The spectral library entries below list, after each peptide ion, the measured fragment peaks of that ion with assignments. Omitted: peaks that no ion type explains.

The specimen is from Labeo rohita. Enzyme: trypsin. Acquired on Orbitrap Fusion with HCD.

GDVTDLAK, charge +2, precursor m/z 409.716
129.101 50 (y1-H2O+)
130.085 20 (y1-NH3+)
145.059 22 (a2+)
147.111 44 (y1+)
173.054 24 (b2+)
200.137 10 (y2-H2O+)
201.122 20 (y2-NH3+)
217.080 13 (int(TD))
218.148 47 (y2+)
298.137 7 (int(DVT-H2O))
312.152 9 (int(TDL-H2O))
316.148 16 (int(DVT))
330.163 31 (int(TDL))
331.231 32 (y3+)
401.198 10 (precursor-NH3++)
446.257 31 (y4+)
547.304 100 (y5+)
646.370 28 (y6+)
Reliability: 99%

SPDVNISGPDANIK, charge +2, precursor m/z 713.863
129.102 28 (y1-H2O+)
130.086 9 (y1-NH3+)
147.112 16 (y1+)
157.097 29 (a2+)
173.128 12 (int(IS-CO))
185.091 24 (b2+)
201.122 13 (int(IS))
213.086 29 (int(PD))
228.133 10 (int(NI))
282.108 14 (b3-H2O+)
300.119 99 (b3+)
312.155 19 (int(PDV))
315.166 9 (int(NIS))
371.192 39 (a4+)
374.239 13 (y3+)
399.188 31 (b4+)
426.198 12 (int(PDVN))
445.277 24 (y4+)
496.205 16 (b5-NH3+)
513.230 36 (b5+)
598.317 13 (a6+)
626.317 20 (b6+)
657.356 14 (y6+)
670.348 12 (y13++)
801.413 100 (y8+)
914.500 30 (y9+)
1028.542 69 (y10+)
1127.608 16 (y11+)
1242.621 11 (y12+)
1243.627 11 (y12+ iso1)
Reliability: 99%

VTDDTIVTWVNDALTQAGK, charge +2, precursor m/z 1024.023
201.121 14 (b2+)
204.132 9 (y2+)
217.079 8 (int(TD))
275.169 17 (y3+)
298.138 8 (b3-H2O+)
312.152 16 (int(DTI-H2O))
314.096 8 (int(TDD-H2O))
314.205 8 (int(TIV))
330.163 8 (int(DTI))
332.106 30 (int(TDD))
403.227 16 (y4+)
429.232 9 (int(DTIV))
431.174 21 (b4+)
433.153 20 (int(TDDT))
445.189 9 (int(DDTI))
504.273 43 (y5+)
514.210 33 (b5-H2O+)
532.221 36 (b5+)
617.351 11 (y6+)
627.294 37 (b6-H2O+)
645.304 39 (b6+)
688.396 18 (y7+)
726.363 9 (b7-H2O+)
744.373 10 (b7+)
803.422 12 (y8+)
827.407 11 (b8-H2O+)
917.462 48 (y9+)
1013.488 9 (b9-H2O+)
1016.529 62 (y10+)
1202.604 63 (y11+)
1303.652 100 (y12+)
1402.718 65 (y13+)
1515.807 11 (y14+)
Reliability: 99%

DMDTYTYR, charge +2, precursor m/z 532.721
136.074 45 (imm Y)
175.117 36 (y1+)
219.078 81 (a2+)
247.073 13 (b2+)
338.178 12 (y2+)
439.226 24 (y3+)
602.287 26 (y4+)
703.338 42 (y5+)
800.346 15 (y6-H2O+)
818.359 100 (y6+)
Reliability: 99%

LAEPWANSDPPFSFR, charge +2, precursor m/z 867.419
102.054 7 (imm E)
120.080 21 (imm F)
157.131 8 (a2+)
159.091 7 (imm W)
175.118 17 (y1+)
185.127 18 (b2+)
750.388 100 (y6+)
952.445 12 (y8+)
1066.484 16 (y9+)
1137.517 23 (y10+)
Reliability: 99%